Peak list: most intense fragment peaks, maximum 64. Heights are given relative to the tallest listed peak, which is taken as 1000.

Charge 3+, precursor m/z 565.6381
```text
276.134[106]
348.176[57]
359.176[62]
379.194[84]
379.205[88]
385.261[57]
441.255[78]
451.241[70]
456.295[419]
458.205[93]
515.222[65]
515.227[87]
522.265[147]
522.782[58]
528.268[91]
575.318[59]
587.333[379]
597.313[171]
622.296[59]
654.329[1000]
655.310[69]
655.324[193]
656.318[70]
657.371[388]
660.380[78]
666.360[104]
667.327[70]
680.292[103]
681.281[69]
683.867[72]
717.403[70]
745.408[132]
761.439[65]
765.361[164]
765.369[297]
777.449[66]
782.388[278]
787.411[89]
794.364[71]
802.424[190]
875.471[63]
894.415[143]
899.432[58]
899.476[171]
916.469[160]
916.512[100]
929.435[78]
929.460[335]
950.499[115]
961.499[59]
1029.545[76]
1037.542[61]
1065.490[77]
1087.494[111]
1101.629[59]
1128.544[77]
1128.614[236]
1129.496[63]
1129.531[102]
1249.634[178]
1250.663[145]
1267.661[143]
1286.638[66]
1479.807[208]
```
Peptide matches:
  SQLVHTLNGSAMALPR	99%
Formula: C72H123N23O22S
Error: -0.5 ppm
Intensity explained: 28%
Backbone bonds with an ion: 11 of 15
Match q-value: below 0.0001
Neutral mass: 1693.892 Da
Annotation: 385.261 y3+ | 456.295 y4+ | 587.333 y5+ | 745.408 y7+ | 802.424 y8+ | 916.469 y9+ | 1029.545 y10+ | 1267.661 y12+ | 683.867 y13++ | 1479.807 y14+ | 666.360 b6+ | 950.499 b9+ | 1037.542 b10+ | 899.432 y9-NH3+ | 1249.634 y12-H2O+ | 761.439 b7-H2O+ | 875.471 b8-H2O+
Looks chimeric with: EAFQGFAMTK/2 at m/z 565.27, with 379.205 y3+ | 654.329 y6+ | 782.388 y7+ | 929.460 y8+

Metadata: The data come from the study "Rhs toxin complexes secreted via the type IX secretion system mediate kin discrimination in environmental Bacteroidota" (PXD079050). The material is from Chryseobacterium nematophagum. Experimental condition: material: culture supernatant (secreted proteins); time: overnight culture; extract: TCA precipitation. The enzyme used for digestion was trypsin. The data come from timsTOF HT.